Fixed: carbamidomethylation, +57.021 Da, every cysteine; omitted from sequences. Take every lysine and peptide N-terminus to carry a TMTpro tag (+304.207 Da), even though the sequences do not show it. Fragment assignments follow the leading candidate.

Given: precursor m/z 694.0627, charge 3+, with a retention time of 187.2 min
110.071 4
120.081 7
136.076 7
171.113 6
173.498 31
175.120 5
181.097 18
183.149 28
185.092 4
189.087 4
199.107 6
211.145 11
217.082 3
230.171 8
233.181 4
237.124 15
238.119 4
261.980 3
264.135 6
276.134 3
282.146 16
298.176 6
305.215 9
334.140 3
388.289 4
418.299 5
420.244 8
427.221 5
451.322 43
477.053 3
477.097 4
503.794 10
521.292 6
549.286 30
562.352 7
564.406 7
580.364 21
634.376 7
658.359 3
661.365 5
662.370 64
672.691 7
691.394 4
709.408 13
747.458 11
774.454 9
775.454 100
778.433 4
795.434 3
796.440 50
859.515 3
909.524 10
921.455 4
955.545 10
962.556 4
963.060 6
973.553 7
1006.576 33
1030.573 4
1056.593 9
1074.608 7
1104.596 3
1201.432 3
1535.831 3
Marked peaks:
ion	m/z
y1 +K	451.32
y2 +Q(deam)	580.36
y3 +E	709.41
y4 +S	796.44
y5 +I	909.52
y6 +P	1006.58
y6++	503.79
b1 +D	420.24
b2 +E	549.29
b3 +I	662.37
b4 +L	775.45
b6 +PT	973.55
b7 +T	1074.61
y2-H2O	562.35
y3-H2O	691.39
y4-H2O	778.43
b6-H2O	955.55
b7-H2O	1056.59
a2	521.29
a3	634.38
a4	747.46
internal PT-CO	171.11
internal PT-H2O	181.10
internal LP-CO	183.15
internal SE-CO	189.09
internal PT	199.11
internal LP	211.15
internal SE	217.08
internal PIS	298.18
internal PISE	427.22
tag ion	305.22
Peptide: DEILPTTPISEQ(deam)K
Match probability: 99%
Elemental formula: C80[13C]14H156N16[15N]4O31
Calculated mass: 2079.1596 Da
Mass error: +3.2 ppm
Intensity explained: 73%
Bonds covered: 11 of 12
Protein's organism: Mus musculus
Observed mass: 2079.166 Da
Order not fixed by the main ion series: P5-T6

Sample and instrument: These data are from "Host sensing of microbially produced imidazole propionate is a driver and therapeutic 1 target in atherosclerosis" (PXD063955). The sample is from Mus musculus. The proteins underwent trypsin digestion. These are HCD spectra acquired on Orbitrap Fusion.